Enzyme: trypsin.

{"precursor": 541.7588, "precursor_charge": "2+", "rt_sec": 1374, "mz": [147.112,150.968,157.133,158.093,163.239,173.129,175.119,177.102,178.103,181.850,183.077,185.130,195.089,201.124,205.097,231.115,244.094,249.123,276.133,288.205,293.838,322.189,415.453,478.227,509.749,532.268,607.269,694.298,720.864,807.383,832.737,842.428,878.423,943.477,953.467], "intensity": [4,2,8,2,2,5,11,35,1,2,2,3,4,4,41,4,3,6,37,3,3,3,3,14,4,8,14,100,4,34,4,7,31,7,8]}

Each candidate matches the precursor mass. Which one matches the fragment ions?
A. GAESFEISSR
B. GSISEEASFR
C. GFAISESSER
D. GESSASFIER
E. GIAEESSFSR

C, which is GFAISESSER. The number of matched b and y ions is 1 for A, 2 for B, 8 for C, 1 for D and 1 for E.

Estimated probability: 0.99
Annotated peaks: y1 = 175.119; y4 = 478.227; y5 = 607.269; y6 = 694.298; y7 = 807.383; y8 = 878.423; b2 = 205.097; b3 = 276.133; y1-NH3 = 158.093; a2 = 177.102; internal AI-CO = 157.133; internal IS-CO = 173.129; internal AI = 185.130; internal IS = 201.124; a2 M+1 = 178.103